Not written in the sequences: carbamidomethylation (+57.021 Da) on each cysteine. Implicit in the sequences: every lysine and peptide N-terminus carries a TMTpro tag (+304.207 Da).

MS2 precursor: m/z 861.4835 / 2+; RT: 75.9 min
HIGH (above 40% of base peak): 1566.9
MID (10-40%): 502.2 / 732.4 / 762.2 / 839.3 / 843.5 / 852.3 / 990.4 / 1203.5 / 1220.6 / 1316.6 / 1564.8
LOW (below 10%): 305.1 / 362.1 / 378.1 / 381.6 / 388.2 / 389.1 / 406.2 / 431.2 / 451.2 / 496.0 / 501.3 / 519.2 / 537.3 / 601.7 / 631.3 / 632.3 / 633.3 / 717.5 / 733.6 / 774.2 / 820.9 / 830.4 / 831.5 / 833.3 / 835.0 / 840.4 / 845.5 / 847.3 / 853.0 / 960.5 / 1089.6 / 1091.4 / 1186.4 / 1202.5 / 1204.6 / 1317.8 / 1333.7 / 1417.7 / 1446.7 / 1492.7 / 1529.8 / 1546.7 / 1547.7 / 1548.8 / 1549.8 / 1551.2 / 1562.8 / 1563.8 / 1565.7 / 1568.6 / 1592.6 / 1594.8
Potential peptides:
1. TINEVETQ(+0.98)ILTR, probability 99%
Theoretical neutral mass: 1720.9532 Da; Bond coverage: 11 of 11; From protein: Alpha-actinin-2 (ACTN2, P35609); Location: 734-745; Species: Homo sapiens; Observed mass: 1720.952 Da; Stretches of unproven order: none
Annotated peaks: 502.2 -> y4, 631.3 -> y5, 732.4 -> y6, 431.2 -> y7 2+, 960.5 -> y8, 1089.6 -> y9, 1203.5 -> y10, 1316.6 -> y11, 406.2 -> b1, 519.2 -> b2, 633.3 -> b3, 762.2 -> b4, 990.4 -> b6, 1091.4 -> b7, 1220.6 -> b8, 1333.7 -> b9, 1446.7 -> b10, 1547.7 -> b11, 501.3 -> b2-H2O, 843.5 -> b5-H2O, 1202.5 -> b8-H2O, 1529.8 -> b11-H2O, 378.1 -> a1, 833.3 -> a5, 852.3 -> precursor-H2O 2+, 733.6 -> y6 iso1, 1204.6 -> y10 iso1, 1317.8 -> y11 iso1, 1548.8 -> b11 iso1

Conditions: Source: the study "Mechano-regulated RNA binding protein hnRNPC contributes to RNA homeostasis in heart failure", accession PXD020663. Sample from Homo sapiens. The digest was prepared with trypsin. The spectra come from Orbitrap Fusion Lumos, and fragmentation was by CID. Fragment masses are of low resolution, good to about 0.5 m/z.